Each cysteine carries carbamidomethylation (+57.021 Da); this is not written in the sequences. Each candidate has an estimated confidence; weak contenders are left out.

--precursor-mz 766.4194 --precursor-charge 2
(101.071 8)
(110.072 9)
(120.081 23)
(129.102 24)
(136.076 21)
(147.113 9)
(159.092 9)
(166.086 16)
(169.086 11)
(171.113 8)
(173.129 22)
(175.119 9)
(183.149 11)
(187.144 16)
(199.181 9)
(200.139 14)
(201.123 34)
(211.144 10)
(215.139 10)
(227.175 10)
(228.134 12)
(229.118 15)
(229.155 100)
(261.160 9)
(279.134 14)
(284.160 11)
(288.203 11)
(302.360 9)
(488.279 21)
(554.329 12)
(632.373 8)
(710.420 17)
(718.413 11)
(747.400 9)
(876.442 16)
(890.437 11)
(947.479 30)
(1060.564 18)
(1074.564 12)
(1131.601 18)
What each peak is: {"y1+ +R": 175.119, "y2+ +I": 288.203, "y6+": 632.373, "y7+ +D": 747.400, "y8+ +E": 876.442, "y9+ +A": 947.479, "y10+ +L": 1060.564, "y11+ +A": 1131.601, "b2+ +TV": 201.123, "b3-H2O+": 284.160, "a2+": 173.129}
What it could be:
1) TVTVALAEDVSGTIR (confidence 99%)
Modified residues: none
Calculated monoisotopic mass: 1530.8253 Da
Precursor mass error: -0.7 ppm
Explained intensity: 29%
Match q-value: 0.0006
Residues whose order the peaks leave open: T1-V2, T3-V4, V10-T13

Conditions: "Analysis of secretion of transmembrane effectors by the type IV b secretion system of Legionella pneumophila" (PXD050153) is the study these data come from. The origin of the sample is Legionella pneumophila. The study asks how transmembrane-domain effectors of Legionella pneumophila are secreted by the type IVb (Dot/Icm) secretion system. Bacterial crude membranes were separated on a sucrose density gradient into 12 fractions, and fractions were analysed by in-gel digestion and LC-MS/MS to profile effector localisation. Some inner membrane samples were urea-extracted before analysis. Proteolytic enzyme: trypsin. MS instrument: Q Exactive | fragmentation: HCD.